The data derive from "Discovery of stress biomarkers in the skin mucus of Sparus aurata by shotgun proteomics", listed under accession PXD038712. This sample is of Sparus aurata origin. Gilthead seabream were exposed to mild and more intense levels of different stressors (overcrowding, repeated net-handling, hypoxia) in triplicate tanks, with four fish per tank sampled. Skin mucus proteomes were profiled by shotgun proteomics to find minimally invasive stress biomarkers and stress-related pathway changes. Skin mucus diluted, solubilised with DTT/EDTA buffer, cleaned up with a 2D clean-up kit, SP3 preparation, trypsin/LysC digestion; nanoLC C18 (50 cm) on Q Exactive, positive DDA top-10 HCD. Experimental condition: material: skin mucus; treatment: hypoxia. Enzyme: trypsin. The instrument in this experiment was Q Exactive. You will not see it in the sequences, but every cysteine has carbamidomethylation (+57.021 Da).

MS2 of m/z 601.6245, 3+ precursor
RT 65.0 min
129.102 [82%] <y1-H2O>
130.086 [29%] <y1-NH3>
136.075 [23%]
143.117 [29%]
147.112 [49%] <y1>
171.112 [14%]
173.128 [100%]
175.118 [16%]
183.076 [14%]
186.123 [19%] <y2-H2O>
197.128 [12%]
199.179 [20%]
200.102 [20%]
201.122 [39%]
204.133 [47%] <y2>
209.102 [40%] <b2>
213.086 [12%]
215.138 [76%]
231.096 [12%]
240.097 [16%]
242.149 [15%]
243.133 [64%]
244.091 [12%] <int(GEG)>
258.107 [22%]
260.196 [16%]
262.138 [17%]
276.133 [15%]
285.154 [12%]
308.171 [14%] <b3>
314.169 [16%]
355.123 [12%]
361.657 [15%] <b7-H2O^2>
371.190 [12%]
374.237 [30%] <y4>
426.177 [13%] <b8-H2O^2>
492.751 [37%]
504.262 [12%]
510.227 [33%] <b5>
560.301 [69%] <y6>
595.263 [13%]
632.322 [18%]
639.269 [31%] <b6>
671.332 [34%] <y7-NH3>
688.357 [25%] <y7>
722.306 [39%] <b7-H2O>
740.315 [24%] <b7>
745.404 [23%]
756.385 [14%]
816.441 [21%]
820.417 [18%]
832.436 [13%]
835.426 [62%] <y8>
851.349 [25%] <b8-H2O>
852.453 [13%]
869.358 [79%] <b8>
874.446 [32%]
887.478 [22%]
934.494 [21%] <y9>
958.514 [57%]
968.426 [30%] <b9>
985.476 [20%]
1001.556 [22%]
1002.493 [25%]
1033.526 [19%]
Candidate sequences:
1. HAVSDETEVFQGEGLGK (prob. 99%)
Modifications: none; Error: +1.9 ppm; Explained intensity: 46%; Backbone bonds with an ion: 12 of 16; Protein: Ecm29 proteasome adaptor and scaffold (ECPAS, A0A671YEI5); Precursor neutral mass: 1801.852 Da; Order taken from the database: H1-A2, S4-D5, G12-E13, G14-L15